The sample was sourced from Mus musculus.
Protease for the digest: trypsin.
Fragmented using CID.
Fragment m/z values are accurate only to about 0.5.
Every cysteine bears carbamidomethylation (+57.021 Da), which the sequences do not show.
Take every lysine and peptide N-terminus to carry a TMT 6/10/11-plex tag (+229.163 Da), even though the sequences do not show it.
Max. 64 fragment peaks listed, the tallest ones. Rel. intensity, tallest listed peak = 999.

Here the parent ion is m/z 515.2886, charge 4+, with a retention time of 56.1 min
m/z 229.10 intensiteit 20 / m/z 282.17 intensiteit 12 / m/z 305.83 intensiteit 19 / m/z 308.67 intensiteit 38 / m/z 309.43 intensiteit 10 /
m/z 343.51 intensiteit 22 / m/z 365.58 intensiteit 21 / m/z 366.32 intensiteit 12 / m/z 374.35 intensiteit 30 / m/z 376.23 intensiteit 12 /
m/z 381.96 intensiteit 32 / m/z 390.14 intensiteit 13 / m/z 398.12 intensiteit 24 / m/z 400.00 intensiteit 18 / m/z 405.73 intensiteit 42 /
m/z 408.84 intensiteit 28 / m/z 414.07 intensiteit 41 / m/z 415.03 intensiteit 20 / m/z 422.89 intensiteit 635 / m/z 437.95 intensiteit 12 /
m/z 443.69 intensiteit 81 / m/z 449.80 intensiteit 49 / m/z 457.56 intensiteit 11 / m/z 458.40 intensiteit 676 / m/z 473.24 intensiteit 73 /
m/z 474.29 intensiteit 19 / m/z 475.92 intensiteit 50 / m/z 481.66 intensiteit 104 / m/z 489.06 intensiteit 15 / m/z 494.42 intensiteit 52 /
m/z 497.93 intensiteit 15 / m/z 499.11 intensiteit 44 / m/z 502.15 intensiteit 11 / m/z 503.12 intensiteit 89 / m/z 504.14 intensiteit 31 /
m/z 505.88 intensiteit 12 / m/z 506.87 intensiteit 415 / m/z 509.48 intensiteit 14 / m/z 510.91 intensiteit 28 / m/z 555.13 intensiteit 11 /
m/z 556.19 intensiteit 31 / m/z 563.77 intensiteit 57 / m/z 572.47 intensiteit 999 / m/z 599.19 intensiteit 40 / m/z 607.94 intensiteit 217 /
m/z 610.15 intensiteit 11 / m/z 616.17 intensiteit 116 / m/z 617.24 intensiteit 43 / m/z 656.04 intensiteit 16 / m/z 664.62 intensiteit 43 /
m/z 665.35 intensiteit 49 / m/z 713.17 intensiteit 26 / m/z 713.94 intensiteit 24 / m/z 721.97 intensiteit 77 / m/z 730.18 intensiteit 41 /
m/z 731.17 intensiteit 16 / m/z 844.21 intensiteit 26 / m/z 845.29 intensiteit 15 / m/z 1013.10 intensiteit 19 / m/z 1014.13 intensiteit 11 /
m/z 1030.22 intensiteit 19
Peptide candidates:
1) CLLNNADLAPHHPK (prob. 0.99)
Mods: only the fixed ones | Molecular formula: C85[13C]8H150N24[15N]2O24S | Calculated monoisotopic mass: 2057.1246 Da | Error: +0.3 ppm | Explained intensity: 76% | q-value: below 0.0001 | Taxon: Mus musculus | Residues the ladder does not order: C1-L2, N5-H12, P13-K14
Fragment annotation:
  572.47 y8++ or b8++
  458.40 y6++ or b6++
  422.89 y5++ or b5++
  506.87 b7-H2O++
  607.94 y9++ or b9++
  616.17 b3+
  481.66 y11+++
  503.12 b2+
  443.69 y10+++
  721.97 y11++
  473.24 y2+
  617.24 b3+ 13C
  664.62 y10++
  504.14 b2+ 13C
  474.29 y2+ 13C